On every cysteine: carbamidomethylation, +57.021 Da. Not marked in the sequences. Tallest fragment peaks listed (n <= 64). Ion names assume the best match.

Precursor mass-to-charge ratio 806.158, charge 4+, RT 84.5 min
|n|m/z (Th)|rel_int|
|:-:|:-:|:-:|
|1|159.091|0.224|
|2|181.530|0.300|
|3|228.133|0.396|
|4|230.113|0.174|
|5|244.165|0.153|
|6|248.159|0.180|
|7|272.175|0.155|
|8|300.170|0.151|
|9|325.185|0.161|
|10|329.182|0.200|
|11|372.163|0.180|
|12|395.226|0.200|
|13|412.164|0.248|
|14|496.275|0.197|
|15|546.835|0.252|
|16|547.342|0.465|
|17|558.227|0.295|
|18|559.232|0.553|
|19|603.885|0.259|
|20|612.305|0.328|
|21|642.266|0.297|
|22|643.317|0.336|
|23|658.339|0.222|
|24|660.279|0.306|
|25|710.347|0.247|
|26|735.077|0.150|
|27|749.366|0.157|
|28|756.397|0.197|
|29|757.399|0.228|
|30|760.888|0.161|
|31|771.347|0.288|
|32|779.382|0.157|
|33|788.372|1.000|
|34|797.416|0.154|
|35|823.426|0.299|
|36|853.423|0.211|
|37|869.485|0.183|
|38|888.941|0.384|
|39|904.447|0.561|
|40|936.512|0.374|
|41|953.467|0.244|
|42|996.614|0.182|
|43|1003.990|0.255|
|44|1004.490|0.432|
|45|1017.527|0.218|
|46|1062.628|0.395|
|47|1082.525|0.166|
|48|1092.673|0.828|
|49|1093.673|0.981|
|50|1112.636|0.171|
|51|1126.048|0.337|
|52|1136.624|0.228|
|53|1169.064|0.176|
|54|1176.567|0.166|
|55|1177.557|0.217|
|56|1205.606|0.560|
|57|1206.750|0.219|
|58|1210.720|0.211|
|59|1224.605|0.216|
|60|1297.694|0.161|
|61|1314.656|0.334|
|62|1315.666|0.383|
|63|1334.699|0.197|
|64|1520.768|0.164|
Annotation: -
ID: none found
Neutral mass: 3220.603 Da

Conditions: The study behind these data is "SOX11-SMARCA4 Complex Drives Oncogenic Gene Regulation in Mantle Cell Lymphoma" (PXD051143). Sample: Homo sapiens. Recorded for this sample: strain: JVM2; material: nuclear protein extract; genotype: BioID2-SOX11 fusion; treatment: doxycycline 0.1 ug/mL and biotin 50 uM; time: 24 h; extract: streptavidin pull-down of biotinylated proteins. Peptides were generated by digestion with trypsin. The measurements used Orbitrap Fusion Lumos as the mass spectrometer and HCD for fragmentation.